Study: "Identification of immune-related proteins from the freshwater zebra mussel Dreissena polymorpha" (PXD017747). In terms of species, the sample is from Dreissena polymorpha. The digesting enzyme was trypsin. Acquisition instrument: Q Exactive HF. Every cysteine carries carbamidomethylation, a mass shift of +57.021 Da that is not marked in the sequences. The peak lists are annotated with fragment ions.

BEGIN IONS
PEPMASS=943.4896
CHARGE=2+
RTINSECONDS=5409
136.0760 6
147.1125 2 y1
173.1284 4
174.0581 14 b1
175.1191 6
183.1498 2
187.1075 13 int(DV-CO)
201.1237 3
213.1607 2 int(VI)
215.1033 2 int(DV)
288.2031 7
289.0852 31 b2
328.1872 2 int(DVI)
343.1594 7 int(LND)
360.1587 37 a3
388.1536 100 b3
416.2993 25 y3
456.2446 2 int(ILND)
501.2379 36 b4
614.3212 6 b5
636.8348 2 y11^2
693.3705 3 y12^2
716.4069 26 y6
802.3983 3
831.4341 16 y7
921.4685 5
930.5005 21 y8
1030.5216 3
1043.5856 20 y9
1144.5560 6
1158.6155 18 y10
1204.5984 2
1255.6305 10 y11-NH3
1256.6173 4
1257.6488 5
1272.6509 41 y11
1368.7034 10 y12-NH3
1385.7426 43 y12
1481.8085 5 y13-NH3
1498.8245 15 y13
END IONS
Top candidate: (+42.01)-MDVILNDIVDANDLRK (prob. 0.99)
Modifications: acetylation on the N-terminus | Elemental formula: C80H136N22O28S | Theoretical neutral mass: 1884.9615 Da | Mass error: +1.7 ppm | Share of listed intensity explained: 90% | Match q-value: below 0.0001 | Precursor neutral mass: 1884.965 Da